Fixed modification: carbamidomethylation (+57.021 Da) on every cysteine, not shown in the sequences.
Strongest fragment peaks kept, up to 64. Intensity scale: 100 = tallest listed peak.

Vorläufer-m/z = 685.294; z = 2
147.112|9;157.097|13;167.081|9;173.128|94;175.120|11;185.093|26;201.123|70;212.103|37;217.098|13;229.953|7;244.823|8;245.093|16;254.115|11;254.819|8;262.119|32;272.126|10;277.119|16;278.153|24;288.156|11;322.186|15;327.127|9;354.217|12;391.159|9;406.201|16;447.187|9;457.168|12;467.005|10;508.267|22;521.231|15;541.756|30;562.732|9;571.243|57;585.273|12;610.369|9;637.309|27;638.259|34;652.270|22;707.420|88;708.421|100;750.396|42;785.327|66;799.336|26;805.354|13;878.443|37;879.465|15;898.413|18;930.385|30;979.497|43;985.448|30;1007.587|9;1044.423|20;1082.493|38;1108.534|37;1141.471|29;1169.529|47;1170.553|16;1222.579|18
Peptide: DIPNMFMDSSGR - near certain, 99%
Formula: C56H88N16O20S2 | Explained intensity: 21% | Backbone bonds with an ion: 8 of 11 | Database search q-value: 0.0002 | Order taken from the database: D1-I2, S9-G11
Fragment matches:
  175.120 y1+
  201.123 a2+
  406.201 y4+
  521.231 y5+
  562.732 y10-NH3++
  571.243 y10++
  652.270 y6+
  799.336 y7+
  930.385 y8+
  1044.423 y9+
  1141.471 y10+

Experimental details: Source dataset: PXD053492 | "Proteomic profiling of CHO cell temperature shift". The sample originates from Cricetulus griseus. Sample conditions: strain: CHO-K1 (monoclonal antibody producing); material: cells; medium: SFM-II; treatment: 37 °C (no shift). The protease used was trypsin. The instrument in this experiment was Orbitrap Eclipse; ions were fragmented by HCD.